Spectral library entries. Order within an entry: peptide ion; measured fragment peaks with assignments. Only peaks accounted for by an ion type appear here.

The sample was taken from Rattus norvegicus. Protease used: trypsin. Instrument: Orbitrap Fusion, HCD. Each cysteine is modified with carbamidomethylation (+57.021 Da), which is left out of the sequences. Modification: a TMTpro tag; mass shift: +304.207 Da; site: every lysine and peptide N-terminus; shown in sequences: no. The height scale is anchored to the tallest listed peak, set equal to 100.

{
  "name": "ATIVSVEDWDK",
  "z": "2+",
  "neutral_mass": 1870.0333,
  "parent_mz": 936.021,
  "mz": [159.113, 187.108, 197.129, 215.139, 229.118, 305.215, 348.257, 376.252, 449.304, 451.320, 459.289, 477.299, 562.388, 566.347, 572.373, 590.383, 661.459, 689.451, 752.426, 758.472, 776.483, 857.541, 867.453, 875.549, 927.020, 978.485, 996.494, 1004.593, 1095.564, 1119.620, 1164.587, 1182.594, 1281.663, 1305.698, 1420.728, 1495.796],
  "intensity": [3, 5, 3, 4, 3, 43, 30, 63, 11, 100, 11, 91, 19, 27, 21, 76, 5, 56, 46, 20, 33, 16, 19, 5, 3, 6, 18, 12, 11, 31, 5, 27, 11, 4, 13, 7],
  "assignment": ["internal-VS-CO", "internal-VS", "internal-TI-H2O", "internal-TI", "internal-VE", "intact tag", "a1", "b1", "a2", "y1", "b2-H2O", "b2", "a3", "y2", "b3-H2O", "b3", "a4", "b4", "y3", "b5-H2O", "b5", "b6-H2O", "y4", "b6", "precursor-H2O++", "y5-H2O", "y5", "b7", "y6", "b8", "y7-H2O", "y7", "y8", "b9", "b10", "y10"]
}
Estimated confidence: 99%

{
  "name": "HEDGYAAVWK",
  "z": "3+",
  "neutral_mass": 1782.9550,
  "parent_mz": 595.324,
  "mz": [136.076, 159.092, 221.640, 286.161, 305.214, 310.690, 343.675, 372.186, 414.278, 442.273, 444.712, 451.320, 453.717, 480.231, 489.236, 524.754, 571.315, 637.399, 686.343, 736.467, 743.364, 807.504, 878.432, 906.426, 977.464, 1048.502],
  "intensity": [24, 16, 10, 7, 16, 18, 32, 100, 6, 18, 7, 76, 72, 4, 60, 8, 6, 61, 9, 8, 21, 6, 5, 11, 6, 7],
  "assignment": ["Imm-Y", "Imm-W", "b1++", "b2++", "intact tag", "y2-NH3++", "b3++", "b4++", "a1", "b1", "b5-H2O++", "y1", "b5++", "b6-H2O++", "b6++", "b7++", "b2", "y2", "b3", "y3", "b4", "y4", "a5", "b5", "b6", "b7"]
}
Estimated confidence: 99%